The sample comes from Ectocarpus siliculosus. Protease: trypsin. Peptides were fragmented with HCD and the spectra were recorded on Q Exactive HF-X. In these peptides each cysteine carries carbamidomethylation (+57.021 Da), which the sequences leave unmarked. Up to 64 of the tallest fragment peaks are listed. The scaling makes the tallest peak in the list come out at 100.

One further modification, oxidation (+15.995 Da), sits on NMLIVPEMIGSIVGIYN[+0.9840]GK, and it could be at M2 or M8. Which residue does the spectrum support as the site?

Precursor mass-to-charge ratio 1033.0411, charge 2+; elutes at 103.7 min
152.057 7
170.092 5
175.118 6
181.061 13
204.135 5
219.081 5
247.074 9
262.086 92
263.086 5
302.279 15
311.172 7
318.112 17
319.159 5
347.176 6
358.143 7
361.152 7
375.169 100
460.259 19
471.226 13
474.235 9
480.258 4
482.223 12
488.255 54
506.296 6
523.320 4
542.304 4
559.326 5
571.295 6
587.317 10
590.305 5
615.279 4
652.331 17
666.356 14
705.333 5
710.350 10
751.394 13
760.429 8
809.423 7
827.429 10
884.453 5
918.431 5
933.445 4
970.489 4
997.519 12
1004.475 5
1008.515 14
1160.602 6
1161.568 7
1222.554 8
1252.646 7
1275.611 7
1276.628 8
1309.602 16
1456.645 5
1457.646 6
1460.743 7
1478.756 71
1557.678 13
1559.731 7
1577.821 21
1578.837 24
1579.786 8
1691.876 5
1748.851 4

Site assignment: M2 (NM[+15.9949]LIVPEMIGSIVGIYN[+0.9840]GK). It is M2, and not M8, that fits b(2) at 262.086, b(3) at 375.169 and y(14) at 1478.756.

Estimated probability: 98%
Matched peaks: y(2) (204.135); b(2) (262.086); b(3)-CH4SO (311.172); y(3) (319.159); a(3) (347.176); b(3)-NH3 (358.143); b(3) (375.169); a(4) (460.259); b(4)-NH3 (471.226); y(4) (482.223); b(4) (488.255); b(5)-CH4SO (523.320); a(5) (559.326); b(5) (587.317); internal-PEMIGS (615.279); y(6) (652.331); b(6)-H2O (666.356); y(7) (751.394); y(12) (1252.646); y(14)-H2O (1460.743); y(14) (1478.756); y(15) (1577.821); y(15) M+1 (1578.837)